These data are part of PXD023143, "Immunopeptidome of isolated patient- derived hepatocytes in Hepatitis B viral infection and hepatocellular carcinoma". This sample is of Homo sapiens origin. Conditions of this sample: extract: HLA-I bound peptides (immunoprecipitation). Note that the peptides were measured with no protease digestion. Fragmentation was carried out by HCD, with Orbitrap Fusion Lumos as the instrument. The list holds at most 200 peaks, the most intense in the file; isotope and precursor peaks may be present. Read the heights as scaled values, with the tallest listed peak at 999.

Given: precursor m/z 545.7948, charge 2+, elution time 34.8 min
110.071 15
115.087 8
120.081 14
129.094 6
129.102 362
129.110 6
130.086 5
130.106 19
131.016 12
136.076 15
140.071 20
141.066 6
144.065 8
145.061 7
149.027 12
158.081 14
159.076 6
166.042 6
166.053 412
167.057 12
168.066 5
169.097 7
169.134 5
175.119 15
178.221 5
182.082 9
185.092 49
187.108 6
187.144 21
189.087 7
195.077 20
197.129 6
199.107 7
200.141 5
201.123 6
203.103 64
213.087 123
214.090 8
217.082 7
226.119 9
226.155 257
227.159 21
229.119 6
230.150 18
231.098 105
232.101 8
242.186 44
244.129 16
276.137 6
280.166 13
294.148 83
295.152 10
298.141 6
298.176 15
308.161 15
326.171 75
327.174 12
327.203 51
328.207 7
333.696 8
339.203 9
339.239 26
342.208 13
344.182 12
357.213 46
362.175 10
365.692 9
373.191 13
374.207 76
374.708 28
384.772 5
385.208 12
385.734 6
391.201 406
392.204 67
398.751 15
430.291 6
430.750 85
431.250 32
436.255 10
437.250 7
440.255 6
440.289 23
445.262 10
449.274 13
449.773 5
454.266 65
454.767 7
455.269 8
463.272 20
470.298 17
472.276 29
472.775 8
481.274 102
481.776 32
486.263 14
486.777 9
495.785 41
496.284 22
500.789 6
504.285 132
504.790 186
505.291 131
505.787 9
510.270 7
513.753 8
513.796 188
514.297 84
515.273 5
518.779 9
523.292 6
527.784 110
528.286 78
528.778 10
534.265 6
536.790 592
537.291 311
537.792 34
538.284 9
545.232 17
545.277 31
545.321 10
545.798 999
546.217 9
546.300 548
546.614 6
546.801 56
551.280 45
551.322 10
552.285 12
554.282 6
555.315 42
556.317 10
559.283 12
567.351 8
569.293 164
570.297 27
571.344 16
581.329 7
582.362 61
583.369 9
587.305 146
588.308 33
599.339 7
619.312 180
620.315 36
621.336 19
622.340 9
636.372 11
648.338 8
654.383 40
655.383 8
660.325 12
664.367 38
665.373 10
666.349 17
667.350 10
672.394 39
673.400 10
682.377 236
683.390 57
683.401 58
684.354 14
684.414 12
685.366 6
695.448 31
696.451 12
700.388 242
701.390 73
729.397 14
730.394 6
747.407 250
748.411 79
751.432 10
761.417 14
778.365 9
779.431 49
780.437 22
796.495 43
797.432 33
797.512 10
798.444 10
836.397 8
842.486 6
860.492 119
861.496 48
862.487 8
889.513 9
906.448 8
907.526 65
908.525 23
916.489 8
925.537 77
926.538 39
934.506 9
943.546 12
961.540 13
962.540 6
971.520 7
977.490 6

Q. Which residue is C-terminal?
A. Methionine [M].

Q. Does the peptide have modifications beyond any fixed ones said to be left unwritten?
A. Yes (oxidation on M9).

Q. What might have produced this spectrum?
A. ETIKDLPKM[+15.9949] [firm]

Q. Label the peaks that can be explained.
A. 166.053 -> y1; 294.148 -> y2; 391.201 -> y3; 504.285 -> y4; 619.312 -> y5; 747.407 -> y6; 374.207 -> y6 2+; 860.492 -> y7; 430.750 -> y7 2+; 961.540 -> y8; 481.274 -> y8 2+; 231.098 -> b2; 344.182 -> b3; 472.276 -> b4; 587.305 -> b5; 700.388 -> b6; 925.537 -> b8; 463.272 -> b8 2+; 230.150 -> y2-CH4SO; 276.137 -> y2-H2O; 327.203 -> y3-CH4SO; 373.191 -> y3-H2O; 440.289 -> y4-CH4SO; 555.315 -> y5-CH4SO; 729.397 -> y6-H2O; 342.208 -> y6-CH4SO 2+; 365.692 -> y6-NH3 2+; 796.495 -> y7-CH4SO; 842.486 -> y7-H2O; 398.751 -> y7-CH4SO 2+; 449.274 -> y8-CH4SO 2+; 213.087 -> b2-H2O; 326.171 -> b3-H2O; 454.266 -> b4-H2O; 569.293 -> b5-H2O; 682.377 -> b6-H2O; 779.431 -> b7-H2O; 907.526 -> b8-H2O; 203.103 -> a2; 672.394 -> a6; 513.796 -> prec-CH4SO 2+; 536.790 -> prec-H2O 2+; 545.798 -> prec 2+; 201.123 -> int. DL-CO; 226.155 -> int. PK; 229.119 -> int. DL; 242.186 -> int. IK; 244.129 -> int. KD; 339.239 -> int. LPK; 357.213 -> int. IKD; 470.298 -> int. IKDL; 167.057 -> y1 M+1; 214.090 -> b2-H2O M+1; 227.159 -> int. PK M+1; 232.101 -> b2 M+1; 295.152 -> y2 M+1; 327.174 -> b3-H2O M+1; 328.207 -> y3-CH4SO M+1; 374.708 -> y6 2+ M+1; 392.204 -> y3 M+1; 431.250 -> y7 2+ M+1; 449.773 -> y8-CH4SO 2+ M+1; 455.269 -> b4-H2O M+1; 481.776 -> y8 2+ M+1; 514.297 -> prec-CH4SO 2+ M+1; 537.291 -> prec-H2O 2+ M+1; 537.792 -> prec-H2O 2+ M+2; 546.300 -> prec 2+ M+1; 546.801 -> prec 2+ M+2; 556.317 -> y5-CH4SO M+1; 570.297 -> b5-H2O M+1; 588.308 -> b5 M+1; 620.315 -> y5 M+1; 673.400 -> a6 M+1; 701.390 -> b6 M+1; 730.394 -> y6-H2O M+1; 748.411 -> y6 M+1; 780.437 -> b7-H2O M+1; 861.496 -> y7 M+1; 908.525 -> b8-H2O M+1; 926.538 -> b8 M+1; 962.540 -> y8 M+1

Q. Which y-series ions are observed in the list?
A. y1, y2, y3, y4, y5, y6, y7 and y8.

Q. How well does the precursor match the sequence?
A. The calculated m/z equals 545.7943; accordingly, the error equals +1.0 ppm.

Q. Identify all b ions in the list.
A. b2, b3, b4, b5, b6 and b8.